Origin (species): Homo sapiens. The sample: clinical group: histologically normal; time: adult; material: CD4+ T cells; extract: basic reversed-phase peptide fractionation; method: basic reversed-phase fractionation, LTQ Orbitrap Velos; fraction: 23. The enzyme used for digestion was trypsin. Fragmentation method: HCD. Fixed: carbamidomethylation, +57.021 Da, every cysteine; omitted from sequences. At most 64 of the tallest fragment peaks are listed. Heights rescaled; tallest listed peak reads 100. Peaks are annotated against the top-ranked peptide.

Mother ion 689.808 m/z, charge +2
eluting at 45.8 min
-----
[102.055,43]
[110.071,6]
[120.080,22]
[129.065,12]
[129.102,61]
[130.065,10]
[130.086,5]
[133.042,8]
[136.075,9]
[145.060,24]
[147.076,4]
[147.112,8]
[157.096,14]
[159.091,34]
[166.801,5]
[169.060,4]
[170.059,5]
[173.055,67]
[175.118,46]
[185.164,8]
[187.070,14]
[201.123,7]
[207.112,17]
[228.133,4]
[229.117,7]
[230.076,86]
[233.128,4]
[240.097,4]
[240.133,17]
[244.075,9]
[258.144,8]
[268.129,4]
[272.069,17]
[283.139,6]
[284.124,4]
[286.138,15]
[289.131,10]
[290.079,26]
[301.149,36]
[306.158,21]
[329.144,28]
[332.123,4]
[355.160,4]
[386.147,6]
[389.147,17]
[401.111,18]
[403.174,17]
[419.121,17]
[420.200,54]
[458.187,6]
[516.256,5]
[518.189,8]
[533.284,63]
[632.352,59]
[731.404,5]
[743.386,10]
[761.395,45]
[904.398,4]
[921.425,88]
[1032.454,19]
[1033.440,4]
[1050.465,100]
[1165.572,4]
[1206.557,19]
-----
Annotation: y1 175.12, y2 306.16, y3 420.20, y4 533.28, y5 632.35, y6 761.40, y7 921.43, y8 1050.47, y10 1206.56, b1 173.06, b2 230.08, b3 329.14, b4 458.19, y2-NH3 289.13, y3-NH3 403.17, y4-NH3 516.26, y6-H2O 743.39, y7-NH3 904.40, y8-H2O 1032.45, y8-NH3 1033.44, a1 145.06, a3 301.15, internal GV-CO 129.10, internal GV 157.10, internal VE-CO 201.12, internal IN 228.13, internal VE 229.12, internal GVE-H2O 268.13, internal EC-H2O 272.07, internal GVE 286.14, internal EC 290.08, internal VEC 389.15, internal ECE-H2O 401.11, internal ECE 419.12, internal VECE 518.19, E immonium 102.06, C(cam) immonium 133.04
Top hit: (carb)-EGVECEVINMR
Probability correct: 99%
Elemental formula: C54H91N17O21S2
Share of listed intensity explained: 82%
Protein's organism: Homo sapiens
Neutral mass: 1377.601 Da
Stretches of unproven order: none